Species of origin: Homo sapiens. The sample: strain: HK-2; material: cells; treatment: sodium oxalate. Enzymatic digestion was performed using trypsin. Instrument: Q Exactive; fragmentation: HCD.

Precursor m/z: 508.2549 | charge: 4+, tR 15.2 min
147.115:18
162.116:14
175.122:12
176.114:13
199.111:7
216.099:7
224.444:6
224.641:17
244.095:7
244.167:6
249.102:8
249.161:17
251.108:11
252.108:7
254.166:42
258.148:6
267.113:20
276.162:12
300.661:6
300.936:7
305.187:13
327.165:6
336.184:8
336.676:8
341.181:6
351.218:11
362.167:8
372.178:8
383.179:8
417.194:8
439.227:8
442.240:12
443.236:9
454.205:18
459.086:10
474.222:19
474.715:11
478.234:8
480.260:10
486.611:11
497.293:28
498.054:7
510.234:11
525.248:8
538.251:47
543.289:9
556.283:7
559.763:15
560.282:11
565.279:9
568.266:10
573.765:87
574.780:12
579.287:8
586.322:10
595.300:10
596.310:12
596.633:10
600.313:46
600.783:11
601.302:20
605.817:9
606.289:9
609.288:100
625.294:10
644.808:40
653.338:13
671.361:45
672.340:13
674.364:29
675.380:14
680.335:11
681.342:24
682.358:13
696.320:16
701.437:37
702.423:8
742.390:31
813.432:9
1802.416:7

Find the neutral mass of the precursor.
That works out to 2028.990 Da: (m/z − 1.00728) × 4.

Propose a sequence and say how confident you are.
HELNMAHNAGAAAAAGTHSAK
Estimated probability: 0.99
Lower-ranked matches: none in contention

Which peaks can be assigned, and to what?
y1 147.115, b2-H2O 249.102, b2 267.113, y6 2+ 300.661, y3 305.187, y7 2+ 336.184, b7 2+ 417.194, y4 442.240, b8 2+ 474.222, b10 2+ 538.251, y5 543.289, b11 2+ 573.765, y6 600.313, b12-NH3 2+ 600.783, b12 2+ 609.288, b5 625.294, b13 2+ 644.808, y7-H2O 653.338, y7 671.361, b14 2+ 680.335, b6 696.320, y8 742.390, y9 813.432